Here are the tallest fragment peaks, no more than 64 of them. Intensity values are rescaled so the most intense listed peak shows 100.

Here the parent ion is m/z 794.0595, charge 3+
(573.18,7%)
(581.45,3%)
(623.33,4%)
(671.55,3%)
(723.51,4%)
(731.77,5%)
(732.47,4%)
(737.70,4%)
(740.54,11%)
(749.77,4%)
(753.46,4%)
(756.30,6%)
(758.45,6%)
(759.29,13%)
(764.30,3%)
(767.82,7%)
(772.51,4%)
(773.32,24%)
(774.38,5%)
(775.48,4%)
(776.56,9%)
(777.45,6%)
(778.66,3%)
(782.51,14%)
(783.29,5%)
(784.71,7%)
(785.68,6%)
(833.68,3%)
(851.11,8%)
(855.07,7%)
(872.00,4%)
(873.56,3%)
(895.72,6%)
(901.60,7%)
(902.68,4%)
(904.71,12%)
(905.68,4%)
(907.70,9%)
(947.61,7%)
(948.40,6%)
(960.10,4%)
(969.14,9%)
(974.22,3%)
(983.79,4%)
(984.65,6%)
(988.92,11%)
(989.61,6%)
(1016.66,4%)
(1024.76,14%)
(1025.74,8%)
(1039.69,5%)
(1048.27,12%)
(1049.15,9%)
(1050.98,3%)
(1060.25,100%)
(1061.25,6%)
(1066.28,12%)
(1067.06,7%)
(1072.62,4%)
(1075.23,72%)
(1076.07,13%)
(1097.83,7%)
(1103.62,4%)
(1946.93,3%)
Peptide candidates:
  HVFTSTADFMDNIQTVELVGR | 99%
Calculated mass: 2379.1529 Da
Intensity explained: 30%
Observed mass: 2379.157 Da
Order not fixed by the main ion series: H1-V2, F3-I13, T15-V16, L18-V19
Fragment matches: 573.18 y5, 740.54 b13²⁺, 756.30 y7-NH3, 773.32 y7, 774.38 y7 13C, 901.60 y8, 902.68 y8 13C, 904.71 b16²⁺ or y16²⁺, 969.14 b17²⁺, 1066.28 b19-H2O²⁺ or b19-NH3²⁺, 1072.62 y19²⁺, 1075.23 b19²⁺, 1103.62 b20²⁺

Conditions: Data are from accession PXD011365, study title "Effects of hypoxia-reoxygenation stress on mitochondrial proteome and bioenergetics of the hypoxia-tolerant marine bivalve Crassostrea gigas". The sample was prepared from Magallana gigas. The sample: material: gill mitochondria; extract: phosphoprotein-enriched mitochondrial proteins. Digestion: trypsin. Fragment m/z values are accurate only to about 0.5.